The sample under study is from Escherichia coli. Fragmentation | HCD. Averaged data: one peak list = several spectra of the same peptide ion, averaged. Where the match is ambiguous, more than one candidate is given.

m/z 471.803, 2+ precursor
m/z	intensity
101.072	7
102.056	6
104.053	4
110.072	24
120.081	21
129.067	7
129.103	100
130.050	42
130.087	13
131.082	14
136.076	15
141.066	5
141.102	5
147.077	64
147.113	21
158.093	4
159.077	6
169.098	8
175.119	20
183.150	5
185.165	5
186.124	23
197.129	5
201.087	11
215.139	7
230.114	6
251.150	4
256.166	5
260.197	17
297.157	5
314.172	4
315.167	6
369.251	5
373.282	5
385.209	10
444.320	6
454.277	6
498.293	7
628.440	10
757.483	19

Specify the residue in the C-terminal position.
Lysine, K.

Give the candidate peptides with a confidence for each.
GKEAIALIK, probability 0.99

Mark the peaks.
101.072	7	n/a
102.056	6	immonium E
104.053	4	n/a
110.072	24	n/a
120.081	21	n/a
129.067	7	n/a
129.103	100	y(1)-H2O
130.050	42	n/a
130.087	13	y(1)-NH3
131.082	14	n/a
136.076	15	n/a
141.066	5	n/a
141.102	5	n/a
147.077	64	n/a
147.113	21	y(1)
158.093	4	n/a
159.077	6	n/a
169.098	8	b(2)-NH3
175.119	20	n/a
183.150	5	n/a
185.165	5	n/a
186.124	23	b(2)
197.129	5	n/a
201.087	11	n/a
215.139	7	n/a
230.114	6	n/a
251.150	4	n/a
256.166	5	internal AIA
260.197	17	y(2)
297.157	5	b(3)-H2O
314.172	4	internal EAI
315.167	6	b(3)
369.251	5	internal AIAL
373.282	5	y(3)
385.209	10	internal EAIA
444.320	6	y(4)
454.277	6	n/a
498.293	7	n/a
628.440	10	y(6)
757.483	19	y(7)

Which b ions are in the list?
b2 and b3.

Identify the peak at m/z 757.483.
The annotation at m/z 757.483 is y(7), which stands for the last 7 residues (EAIALIK), charge 1+.

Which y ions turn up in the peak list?
y1, y2, y3, y4, y6 and y7.